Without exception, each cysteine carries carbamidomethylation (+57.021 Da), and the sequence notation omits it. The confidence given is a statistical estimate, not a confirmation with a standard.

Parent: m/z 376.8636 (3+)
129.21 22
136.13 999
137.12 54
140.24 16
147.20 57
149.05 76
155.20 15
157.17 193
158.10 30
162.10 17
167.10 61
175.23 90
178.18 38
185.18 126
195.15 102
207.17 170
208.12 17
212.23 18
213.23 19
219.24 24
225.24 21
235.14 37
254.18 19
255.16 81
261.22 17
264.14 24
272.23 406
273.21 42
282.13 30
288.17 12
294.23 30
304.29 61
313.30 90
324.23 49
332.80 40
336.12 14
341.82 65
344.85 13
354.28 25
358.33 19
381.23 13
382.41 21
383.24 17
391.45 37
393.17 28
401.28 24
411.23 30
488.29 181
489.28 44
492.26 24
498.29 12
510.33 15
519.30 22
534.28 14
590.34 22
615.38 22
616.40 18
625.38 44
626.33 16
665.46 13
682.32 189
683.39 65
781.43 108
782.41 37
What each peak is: 136.13 is Imm-Y, 157.17 is y1-H2O, 175.23 is y1, 207.17 is a2, 235.14 is b2, 255.16 is y2-NH3, 272.23 is y2, 313.30 is y5++, 341.82 is y6++, 391.45 is y7++, 401.28 is y3, 488.29 is y4, 489.28 is y4 M+1, 625.38 is y5, 626.33 is y5 M+1, 682.32 is y6, 683.39 is y6 M+1, 781.43 is y7, 782.41 is y7 M+1
Peptide: YAIVGHSEPR [0.99]
Modified residues: none
Molecular formula: C50H77N15O15
Monoisotopic mass: 1127.5724 Da
Share of listed intensity explained: 68%
Neutral mass: 1127.569 Da
Stretches of unproven order: Y1-A2

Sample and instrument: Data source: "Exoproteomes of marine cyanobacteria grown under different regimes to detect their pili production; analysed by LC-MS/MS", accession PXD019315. The sample material stems from Synechococcus sp. Digestion: trypsin. Instrument: Orbitrap Fusion; fragmentation: HCD. Fragments were measured at unit resolution, so match them within 0.5 m/z.